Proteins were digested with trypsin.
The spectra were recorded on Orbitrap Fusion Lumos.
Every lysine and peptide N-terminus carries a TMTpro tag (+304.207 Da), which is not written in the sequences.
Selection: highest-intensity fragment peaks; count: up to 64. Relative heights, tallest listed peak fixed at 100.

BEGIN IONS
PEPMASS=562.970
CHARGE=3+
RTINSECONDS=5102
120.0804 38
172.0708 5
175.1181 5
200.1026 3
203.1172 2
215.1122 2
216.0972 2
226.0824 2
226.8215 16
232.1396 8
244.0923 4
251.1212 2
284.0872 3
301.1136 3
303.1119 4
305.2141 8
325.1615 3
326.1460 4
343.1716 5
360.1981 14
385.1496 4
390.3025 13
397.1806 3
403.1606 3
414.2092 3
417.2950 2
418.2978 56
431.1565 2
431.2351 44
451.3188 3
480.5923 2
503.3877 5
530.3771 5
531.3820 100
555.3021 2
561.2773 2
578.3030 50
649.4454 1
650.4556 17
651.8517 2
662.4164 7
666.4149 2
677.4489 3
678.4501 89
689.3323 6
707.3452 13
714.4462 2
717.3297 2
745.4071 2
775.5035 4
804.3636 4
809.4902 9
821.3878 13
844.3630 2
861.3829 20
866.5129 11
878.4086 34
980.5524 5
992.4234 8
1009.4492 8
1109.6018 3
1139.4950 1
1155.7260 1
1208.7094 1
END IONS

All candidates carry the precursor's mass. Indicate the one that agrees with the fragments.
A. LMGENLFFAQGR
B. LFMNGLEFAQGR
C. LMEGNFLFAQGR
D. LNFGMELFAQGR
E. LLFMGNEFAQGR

LLFMGNEFAQGR, labeled E. Series b and y, matched ions: 7 for A, 9 for B, 7 for C, 7 for D and 16 for E.

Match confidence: 0.99
Annotated peaks: 175.12 = y1, 232.14 = y2, 360.20 = y3, 431.24 = y4, 578.30 = y5, 707.35 = y6, 821.39 = y7, 878.41 = y8, 1009.45 = y9, 418.30 = b1, 531.38 = b2, 678.45 = b3, 809.49 = b4, 866.51 = b5, 980.55 = b6, 1109.60 = b7, 215.11 = y2-17, 343.17 = y3-17, 414.21 = y4-17, 561.28 = y5-17, 689.33 = y6-18, 804.36 = y7-17, 861.38 = y8-17, 992.42 = y9-17, 1139.50 = y10-17, 390.30 = a1, 503.39 = a2, 650.46 = a3, 172.07 = internal GN, 200.10 = internal AQ, 216.10 = internal NE-28, 226.08 = internal NE-18, 244.09 = internal NE, 301.11 = internal GNE, 303.11 = internal MGN, 120.08 = immonium F, 305.21 = intact tag